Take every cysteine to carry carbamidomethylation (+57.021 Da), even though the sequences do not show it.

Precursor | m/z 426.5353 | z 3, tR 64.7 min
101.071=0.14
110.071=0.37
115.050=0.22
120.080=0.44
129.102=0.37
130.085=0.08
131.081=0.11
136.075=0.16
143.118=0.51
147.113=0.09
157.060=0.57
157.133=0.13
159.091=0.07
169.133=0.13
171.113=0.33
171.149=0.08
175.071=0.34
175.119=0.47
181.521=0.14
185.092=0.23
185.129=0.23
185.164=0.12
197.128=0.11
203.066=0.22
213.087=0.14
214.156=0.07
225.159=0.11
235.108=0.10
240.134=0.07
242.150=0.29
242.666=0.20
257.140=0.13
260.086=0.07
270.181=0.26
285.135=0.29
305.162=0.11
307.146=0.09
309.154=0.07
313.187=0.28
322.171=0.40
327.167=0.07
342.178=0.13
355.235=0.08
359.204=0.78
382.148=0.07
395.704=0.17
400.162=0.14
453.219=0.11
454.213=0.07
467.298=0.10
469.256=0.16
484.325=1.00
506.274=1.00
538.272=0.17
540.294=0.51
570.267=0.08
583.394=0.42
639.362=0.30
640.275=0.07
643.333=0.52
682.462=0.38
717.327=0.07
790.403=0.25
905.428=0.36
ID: SDGLDFHFPSR (0.99)
Modified residues: none
Calculated monoisotopic mass: 1276.5836 Da
Intensity explained: 39%
Bond coverage: 8 of 10
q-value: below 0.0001
Source protein: 60S ribosomal export protein NMD3 (TGME49_216480, S8EWU8)
Residues: 208-218
Taxon: Toxoplasma gondii
Precursor neutral mass: 1276.584 Da
Peak labels:
101.071=0.14 (?)
110.071=0.37 (immonium H)
115.050=0.22 (?)
120.080=0.44 (immonium F)
129.102=0.37 (?)
130.085=0.08 (?)
131.081=0.11 (?)
136.075=0.16 (?)
143.118=0.51 (?)
147.113=0.09 (?)
157.060=0.57 (?)
157.133=0.13 (?)
159.091=0.07 (?)
169.133=0.13 (?)
171.113=0.33 (?)
171.149=0.08 (?)
175.071=0.34 (a2)
175.119=0.47 (y1)
181.521=0.14 (?)
185.092=0.23 (?)
185.129=0.23 (?)
185.164=0.12 (?)
197.128=0.11 (?)
203.066=0.22 (b2)
213.087=0.14 (?)
214.156=0.07 (?)
225.159=0.11 (?)
235.108=0.10 (?)
240.134=0.07 (?)
242.150=0.29 (?)
242.666=0.20 (?)
257.140=0.13 (?)
260.086=0.07 (b3)
270.181=0.26 (?)
285.135=0.29 (?)
305.162=0.11 (?)
307.146=0.09 (?)
309.154=0.07 (?)
313.187=0.28 (?)
322.171=0.40 (y5++)
327.167=0.07 (?)
342.178=0.13 (y3-NH3)
355.235=0.08 (?)
359.204=0.78 (y3)
382.148=0.07 (?)
395.704=0.17 (y6++)
400.162=0.14 (int DFH)
453.219=0.11 (y7++)
454.213=0.07 (?)
467.298=0.10 (?)
469.256=0.16 (?)
484.325=1.00 (?)
506.274=1.00 (y4)
538.272=0.17 (y9++)
540.294=0.51 (?)
570.267=0.08 (?)
583.394=0.42 (?)
639.362=0.30 (?)
640.275=0.07 (?)
643.333=0.52 (y5)
682.462=0.38 (?)
717.327=0.07 (?)
790.403=0.25 (y6)
905.428=0.36 (y7)

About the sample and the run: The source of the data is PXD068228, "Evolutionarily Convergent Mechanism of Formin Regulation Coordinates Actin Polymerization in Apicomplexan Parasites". Material from Toxoplasma gondii ME49 was analysed. Sample conditions: strain: ME49; extract: in-gel tryptic digest. The proteins underwent trypsin digestion. Instrument used: Orbitrap Eclipse.